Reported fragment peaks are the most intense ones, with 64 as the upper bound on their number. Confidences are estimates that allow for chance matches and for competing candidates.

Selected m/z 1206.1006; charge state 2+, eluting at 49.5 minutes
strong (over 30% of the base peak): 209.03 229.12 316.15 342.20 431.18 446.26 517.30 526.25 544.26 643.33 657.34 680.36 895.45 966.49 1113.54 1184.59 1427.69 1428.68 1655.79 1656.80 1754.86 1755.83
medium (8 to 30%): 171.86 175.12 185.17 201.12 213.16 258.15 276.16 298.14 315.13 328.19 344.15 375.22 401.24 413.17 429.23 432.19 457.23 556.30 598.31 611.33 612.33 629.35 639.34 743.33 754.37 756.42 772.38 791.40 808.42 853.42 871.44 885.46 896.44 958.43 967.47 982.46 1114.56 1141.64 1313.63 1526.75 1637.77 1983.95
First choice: LSDIDIVEVNEAFASQYAAVEK
Match confidence: firm
Other candidates: none
Elemental formula: C107H167N25O38 | Precursor mass error: -1.6 ppm | Share of listed intensity explained: 76% | Backbone bonds with an ion: 19 of 21
Annotation:
544.26: b5
1427.69: y13
316.15: b3
229.12: DI internal
895.45: y8
431.18: SDID internal
526.25: b5-H2O
1754.86: y16
966.49: y9
1656.80: y15 13C
657.34: b6
1113.54: y10
1428.68: b13-NH3
1655.79: y15
446.26: y4
517.30: y5
680.36: y6
342.20: IDI internal
1184.59: y11
201.12: b2
1526.75: y14
1313.63: y12
457.23: DIDI internal
328.19: DIV internal
429.23: b4
344.15: DID internal
401.24: a4
298.14: b3-H2O
375.22: y3
756.42: b7
629.35: a6
791.40: y7-NH3
258.15: y2-H2O
808.42: y7
1637.77: y15-H2O
885.46: b8
276.16: y2
315.13: NEA internal
639.34: b6-H2O
185.17: IV-CO internal
213.16: IV internal

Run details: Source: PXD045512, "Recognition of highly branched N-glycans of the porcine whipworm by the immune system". Sample: Trichuris suis. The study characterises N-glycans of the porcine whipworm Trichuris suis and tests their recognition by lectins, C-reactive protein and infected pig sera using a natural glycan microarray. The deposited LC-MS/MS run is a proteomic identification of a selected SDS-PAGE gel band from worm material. Proteolysis was carried out with trypsin. Spectrometer: Q Exactive.